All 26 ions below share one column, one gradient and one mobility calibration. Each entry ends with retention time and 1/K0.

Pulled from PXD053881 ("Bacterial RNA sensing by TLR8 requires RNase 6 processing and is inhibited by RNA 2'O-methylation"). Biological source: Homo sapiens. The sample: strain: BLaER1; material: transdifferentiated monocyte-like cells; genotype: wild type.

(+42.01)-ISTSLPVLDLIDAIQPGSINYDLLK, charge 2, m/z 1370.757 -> 1/K0 1.429, RT 95.4 min
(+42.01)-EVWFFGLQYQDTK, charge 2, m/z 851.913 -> 1/K0 1.059, RT 92.7 min
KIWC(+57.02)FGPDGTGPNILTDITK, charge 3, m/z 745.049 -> 1/K0 0.893, RT 82.3 min
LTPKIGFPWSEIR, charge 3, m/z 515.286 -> 1/K0 0.744, RT 72.6 min
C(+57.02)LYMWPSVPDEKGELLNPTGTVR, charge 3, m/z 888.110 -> 1/K0 0.977, RT 79.2 min
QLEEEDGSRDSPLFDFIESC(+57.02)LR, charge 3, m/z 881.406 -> 1/K0 0.968, RT 89.5 min
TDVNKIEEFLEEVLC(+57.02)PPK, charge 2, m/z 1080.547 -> 1/K0 1.215, RT 94.5 min
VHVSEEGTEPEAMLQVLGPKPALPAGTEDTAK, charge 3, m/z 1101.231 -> 1/K0 1.099, RT 71.8 min
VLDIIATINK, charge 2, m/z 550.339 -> 1/K0 0.864, RT 67.0 min
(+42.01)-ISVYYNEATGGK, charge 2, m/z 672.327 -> 1/K0 0.946, RT 56.1 min
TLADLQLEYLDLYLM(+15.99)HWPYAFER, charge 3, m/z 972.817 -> 1/K0 1.026, RT 95.0 min
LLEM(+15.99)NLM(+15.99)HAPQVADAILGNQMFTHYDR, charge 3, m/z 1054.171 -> 1/K0 1.245, RT 80.6 min
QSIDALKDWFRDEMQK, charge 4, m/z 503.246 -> 1/K0 0.800, RT 76.1 min
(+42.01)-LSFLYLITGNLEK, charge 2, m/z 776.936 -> 1/K0 1.071, RT 95.4 min
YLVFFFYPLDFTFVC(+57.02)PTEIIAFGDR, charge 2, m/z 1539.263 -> 1/K0 1.487, RT 95.4 min
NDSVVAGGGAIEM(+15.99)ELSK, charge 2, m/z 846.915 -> 1/K0 1.047, RT 55.9 min
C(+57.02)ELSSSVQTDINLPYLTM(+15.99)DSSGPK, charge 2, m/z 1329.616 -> 1/K0 1.345, RT 77.4 min
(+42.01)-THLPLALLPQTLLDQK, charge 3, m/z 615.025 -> 1/K0 0.908, RT 89.1 min
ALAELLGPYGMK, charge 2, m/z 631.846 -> 1/K0 0.927, RT 72.1 min
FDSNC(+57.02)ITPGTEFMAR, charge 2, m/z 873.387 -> 1/K0 1.022, RT 62.3 min
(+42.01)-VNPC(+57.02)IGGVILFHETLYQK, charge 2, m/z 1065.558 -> 1/K0 1.317, RT 85.5 min
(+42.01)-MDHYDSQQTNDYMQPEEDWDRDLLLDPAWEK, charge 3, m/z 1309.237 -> 1/K0 1.105, RT 86.6 min
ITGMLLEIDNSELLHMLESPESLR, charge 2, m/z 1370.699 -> 1/K0 1.435, RT 92.1 min
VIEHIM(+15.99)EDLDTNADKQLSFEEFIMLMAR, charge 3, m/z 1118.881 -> 1/K0 1.103, RT 89.5 min
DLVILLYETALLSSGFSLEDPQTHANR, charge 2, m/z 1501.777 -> 1/K0 1.526, RT 95.3 min
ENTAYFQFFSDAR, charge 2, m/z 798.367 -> 1/K0 1.004, RT 75.6 min